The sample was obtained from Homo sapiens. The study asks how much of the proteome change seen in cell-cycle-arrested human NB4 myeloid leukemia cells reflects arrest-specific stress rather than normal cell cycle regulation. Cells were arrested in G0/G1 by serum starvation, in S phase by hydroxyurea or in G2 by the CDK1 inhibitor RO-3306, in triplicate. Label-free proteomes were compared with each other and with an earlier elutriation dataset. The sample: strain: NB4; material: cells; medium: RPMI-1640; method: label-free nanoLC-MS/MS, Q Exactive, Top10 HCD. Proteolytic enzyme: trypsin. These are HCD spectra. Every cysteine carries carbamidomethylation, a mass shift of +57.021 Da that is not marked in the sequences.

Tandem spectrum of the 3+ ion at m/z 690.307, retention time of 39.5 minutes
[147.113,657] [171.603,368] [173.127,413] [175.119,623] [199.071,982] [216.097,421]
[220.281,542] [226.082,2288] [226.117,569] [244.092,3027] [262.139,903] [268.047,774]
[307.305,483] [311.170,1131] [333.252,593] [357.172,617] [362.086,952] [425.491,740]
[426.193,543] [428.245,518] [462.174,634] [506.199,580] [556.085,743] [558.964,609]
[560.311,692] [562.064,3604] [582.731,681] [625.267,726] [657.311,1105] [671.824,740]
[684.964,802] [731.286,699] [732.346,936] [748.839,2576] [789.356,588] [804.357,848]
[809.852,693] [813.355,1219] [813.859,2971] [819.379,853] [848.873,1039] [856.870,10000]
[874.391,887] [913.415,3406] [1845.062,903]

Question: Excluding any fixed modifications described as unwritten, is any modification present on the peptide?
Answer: No, none.

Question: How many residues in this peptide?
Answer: Peptide length = 18 residues.

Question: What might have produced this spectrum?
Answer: ENISENDREYSGDAQVDK (confident, 99%)

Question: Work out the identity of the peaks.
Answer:
y1	147.113
a2	216.097
b2-H2O	226.082
b2	244.092
y2	262.139
b3	357.172
b4-H2O	426.193
y5	560.311
y6-H2O	657.311
y7	732.346
y13^2	748.839
y14-H2O^2	804.357
y14^2	813.355
y8	819.379
y15^2	856.870
y16^2	913.415

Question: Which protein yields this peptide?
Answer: PHD finger protein 20 (PHF20, Q9BVI0), residues 222 to 239.

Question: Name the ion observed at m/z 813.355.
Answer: Peak at m/z 813.355, assigned y14^2: the last 14 residues (ENDREYSGDAQVDK), charge 2+.

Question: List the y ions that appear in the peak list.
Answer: y1, y2, y5, y7, y8, y13, y14, y15 and y16.